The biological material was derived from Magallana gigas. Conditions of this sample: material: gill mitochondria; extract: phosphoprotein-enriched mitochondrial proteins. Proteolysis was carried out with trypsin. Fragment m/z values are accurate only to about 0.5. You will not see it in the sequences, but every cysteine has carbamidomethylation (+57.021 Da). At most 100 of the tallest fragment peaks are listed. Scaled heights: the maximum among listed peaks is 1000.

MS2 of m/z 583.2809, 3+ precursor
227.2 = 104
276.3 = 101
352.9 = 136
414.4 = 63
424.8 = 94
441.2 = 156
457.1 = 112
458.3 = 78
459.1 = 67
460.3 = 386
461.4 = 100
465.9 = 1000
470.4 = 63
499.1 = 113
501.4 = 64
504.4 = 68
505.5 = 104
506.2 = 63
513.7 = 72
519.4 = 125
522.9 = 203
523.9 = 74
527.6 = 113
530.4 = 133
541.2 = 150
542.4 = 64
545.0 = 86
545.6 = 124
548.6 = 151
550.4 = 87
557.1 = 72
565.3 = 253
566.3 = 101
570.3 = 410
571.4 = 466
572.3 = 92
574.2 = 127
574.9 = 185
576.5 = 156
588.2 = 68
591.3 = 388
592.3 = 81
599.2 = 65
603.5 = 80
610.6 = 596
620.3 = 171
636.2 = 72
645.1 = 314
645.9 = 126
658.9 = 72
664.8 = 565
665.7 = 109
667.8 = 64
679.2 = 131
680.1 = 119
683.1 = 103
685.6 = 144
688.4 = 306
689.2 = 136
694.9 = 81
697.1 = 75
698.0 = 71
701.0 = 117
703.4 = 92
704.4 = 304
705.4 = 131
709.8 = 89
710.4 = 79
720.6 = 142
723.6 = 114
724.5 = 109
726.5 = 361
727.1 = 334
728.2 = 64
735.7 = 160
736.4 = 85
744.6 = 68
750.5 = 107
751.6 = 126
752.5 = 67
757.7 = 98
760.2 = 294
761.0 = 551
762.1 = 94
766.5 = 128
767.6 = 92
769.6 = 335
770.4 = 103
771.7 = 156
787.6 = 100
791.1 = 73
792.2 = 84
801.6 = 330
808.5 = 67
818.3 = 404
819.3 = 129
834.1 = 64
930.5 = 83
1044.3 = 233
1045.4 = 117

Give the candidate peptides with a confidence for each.
* ESLEEDDPELMSIIK (confident)

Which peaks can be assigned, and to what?
460.3 y(4); 591.3 y(5); 704.4 y(6); 352.9 y(6)^2; 930.5 y(8); 465.9 y(8)^2; 709.8 y(12)^2; 766.5 y(13)^2; 588.2 b(5); 703.4 b(6); 818.3 b(7); 1044.3 b(9); 522.9 b(9)^2; 688.4 b(12)^2; 801.6 b(14)^2; 441.2 b(4)-H2O; 513.7 b(9)-H2O^2; 570.3 b(10)-H2O^2; 645.1 b(11)^2 or y(11)^2; 461.4 y(4) isotope; 592.3 y(5) isotope; 705.4 y(6) isotope; 819.3 b(7) isotope; 1045.4 b(9) isotope